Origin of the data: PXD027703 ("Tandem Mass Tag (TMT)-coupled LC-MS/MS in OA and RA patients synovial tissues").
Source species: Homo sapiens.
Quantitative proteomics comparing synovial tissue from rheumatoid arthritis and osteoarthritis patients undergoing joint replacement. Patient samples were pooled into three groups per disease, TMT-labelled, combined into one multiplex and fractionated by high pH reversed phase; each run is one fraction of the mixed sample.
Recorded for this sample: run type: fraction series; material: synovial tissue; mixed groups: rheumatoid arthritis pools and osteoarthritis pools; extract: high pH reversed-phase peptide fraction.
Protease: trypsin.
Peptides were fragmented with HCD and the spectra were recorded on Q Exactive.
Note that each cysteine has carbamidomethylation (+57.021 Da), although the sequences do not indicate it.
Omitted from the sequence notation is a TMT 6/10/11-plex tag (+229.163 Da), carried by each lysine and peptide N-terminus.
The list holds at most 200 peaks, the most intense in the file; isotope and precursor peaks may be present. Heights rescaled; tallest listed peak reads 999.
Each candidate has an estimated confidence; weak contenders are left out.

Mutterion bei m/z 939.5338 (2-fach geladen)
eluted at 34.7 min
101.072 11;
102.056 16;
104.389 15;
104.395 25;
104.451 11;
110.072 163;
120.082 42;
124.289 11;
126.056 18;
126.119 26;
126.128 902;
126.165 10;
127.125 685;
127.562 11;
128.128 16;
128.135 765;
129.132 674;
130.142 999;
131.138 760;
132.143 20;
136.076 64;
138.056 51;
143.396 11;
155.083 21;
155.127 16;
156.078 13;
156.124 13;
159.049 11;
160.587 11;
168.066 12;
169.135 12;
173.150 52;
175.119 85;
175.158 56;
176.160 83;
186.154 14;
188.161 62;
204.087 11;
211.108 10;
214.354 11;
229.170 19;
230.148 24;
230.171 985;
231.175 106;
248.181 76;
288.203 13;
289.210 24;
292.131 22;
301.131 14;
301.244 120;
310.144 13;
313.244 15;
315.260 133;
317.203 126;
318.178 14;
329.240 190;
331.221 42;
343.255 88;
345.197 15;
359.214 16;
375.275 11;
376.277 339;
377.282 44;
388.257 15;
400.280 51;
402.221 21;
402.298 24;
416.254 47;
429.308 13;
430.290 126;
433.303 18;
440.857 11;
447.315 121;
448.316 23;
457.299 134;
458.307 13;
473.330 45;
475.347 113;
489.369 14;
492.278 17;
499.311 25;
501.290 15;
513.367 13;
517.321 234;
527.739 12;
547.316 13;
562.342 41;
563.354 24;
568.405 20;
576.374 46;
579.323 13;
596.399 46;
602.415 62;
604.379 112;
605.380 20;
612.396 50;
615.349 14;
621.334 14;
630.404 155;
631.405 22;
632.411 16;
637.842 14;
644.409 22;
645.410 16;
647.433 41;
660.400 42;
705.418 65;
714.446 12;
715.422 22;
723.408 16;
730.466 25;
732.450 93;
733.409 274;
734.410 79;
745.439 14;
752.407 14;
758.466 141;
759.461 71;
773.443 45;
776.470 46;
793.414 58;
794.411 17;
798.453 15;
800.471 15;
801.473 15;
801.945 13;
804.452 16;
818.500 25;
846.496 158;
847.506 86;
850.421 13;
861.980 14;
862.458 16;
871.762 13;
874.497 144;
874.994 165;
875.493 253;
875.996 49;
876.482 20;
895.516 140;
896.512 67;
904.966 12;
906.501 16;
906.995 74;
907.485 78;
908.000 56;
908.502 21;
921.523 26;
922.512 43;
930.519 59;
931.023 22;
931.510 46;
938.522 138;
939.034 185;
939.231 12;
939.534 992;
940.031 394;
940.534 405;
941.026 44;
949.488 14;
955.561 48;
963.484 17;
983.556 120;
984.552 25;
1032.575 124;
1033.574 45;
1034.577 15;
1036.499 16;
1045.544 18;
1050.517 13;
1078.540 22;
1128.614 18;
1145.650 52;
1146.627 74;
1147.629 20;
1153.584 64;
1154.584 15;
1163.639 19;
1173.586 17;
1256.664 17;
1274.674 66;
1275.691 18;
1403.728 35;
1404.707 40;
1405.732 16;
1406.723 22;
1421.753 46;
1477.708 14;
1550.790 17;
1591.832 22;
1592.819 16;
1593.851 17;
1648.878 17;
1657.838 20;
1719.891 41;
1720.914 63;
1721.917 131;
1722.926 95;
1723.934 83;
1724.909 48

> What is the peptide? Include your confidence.
VQFELHYQEVK (very high, 99%)

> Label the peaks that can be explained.
imm Q (101.072), imm E (102.056), imm H (110.072), imm F (120.082), tag reporter (126.119), tag reporter (126.128), tag reporter (127.125), tag reporter (128.128), tag reporter (128.135), tag reporter (129.132), tag reporter (130.142), tag reporter (131.138), tag reporter M+1 (132.143), imm Y (136.076), intact tag (230.171), intact tag M+1 (231.175), a(1) (301.244), b(1) (329.240), y(1) (376.277), y(1) M+1 (377.282), a(2) (429.308), b(2) (457.299), y(2) (475.347), b(6)^2 (492.278), a(3) (576.374), y(3) (604.379), y(3) M+1 (605.380), b(8)^2 (637.842), a(4) (705.418), y(4)-H2O (714.446), y(4)-NH3 (715.422), y(4) (732.450), b(4) (733.409), b(4) M+1 (734.410), a(5) (818.500), b(5) (846.496), b(5) M+1 (847.506), y(5) (895.516), y(5) M+1 (896.512), parent-H2O^2 (930.519), parent-H2O^2 M+1 (931.023), parent^2 (939.534), parent^2 M+1 (940.031), parent^2 M+2 (940.534), a(6) (955.561), b(6) (983.556), b(6) M+1 (984.552), y(6) (1032.575), y(6) M+1 (1033.574), y(6) M+2 (1034.577), b(7)-H2O (1128.614), y(7) (1145.650), b(7) (1146.627), b(7) M+1 (1147.629), b(8)-H2O (1256.664), b(8) (1274.674), b(9) (1403.728), y(9) (1421.753)

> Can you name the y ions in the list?
y1, y2, y3, y4, y5, y6, y7 and y9.

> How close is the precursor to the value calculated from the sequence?
Theoretical m/z 939.5299; mass error +4.1 ppm.

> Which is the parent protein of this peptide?
Inter-alpha-trypsin inhibitor heavy chain H2 (ITIH2, P19823), residues 177 to 187.

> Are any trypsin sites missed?
Count: 0.